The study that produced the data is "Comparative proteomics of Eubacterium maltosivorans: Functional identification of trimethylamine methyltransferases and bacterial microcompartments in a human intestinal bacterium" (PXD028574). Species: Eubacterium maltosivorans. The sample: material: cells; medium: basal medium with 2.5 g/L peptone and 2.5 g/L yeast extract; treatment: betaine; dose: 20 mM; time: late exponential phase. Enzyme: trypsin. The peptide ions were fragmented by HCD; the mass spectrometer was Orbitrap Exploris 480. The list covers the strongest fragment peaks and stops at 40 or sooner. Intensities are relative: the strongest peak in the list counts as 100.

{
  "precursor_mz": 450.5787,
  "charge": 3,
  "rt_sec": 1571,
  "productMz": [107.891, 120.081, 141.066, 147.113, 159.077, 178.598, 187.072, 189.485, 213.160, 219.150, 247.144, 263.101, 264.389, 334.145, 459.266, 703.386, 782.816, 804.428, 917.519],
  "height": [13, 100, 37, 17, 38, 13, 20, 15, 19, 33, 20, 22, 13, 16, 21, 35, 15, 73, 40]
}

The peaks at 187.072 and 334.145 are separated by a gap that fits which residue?
A residue mass of 147.068, that of phenylalanine (F), matches the observed gap of 147.073.

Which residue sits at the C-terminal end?
Lysine (K).

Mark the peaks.
147.113 = y1 +K; 703.386 = y6; 804.428 = y7 +T; 917.519 = y8 +L; 459.266 = y8 2+; 187.072 = b2 +AD; 334.145 = b3 +F; 159.077 = a2; 213.160 = int. VL; 219.150 = int. FV-CO; 247.144 = int. FV; 263.101 = int. DF; 120.081 = imm. F

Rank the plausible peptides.
ADFVLTGNWAKK
Posterior probability: 0.99

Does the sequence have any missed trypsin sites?
Missed cleavage count: 1; located after K11.

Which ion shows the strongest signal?
The ion observed at m/z 120.081 is imm. F. It represents the immonium ion of phenylalanine.

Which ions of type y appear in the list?
y1, y6, y7 and y8.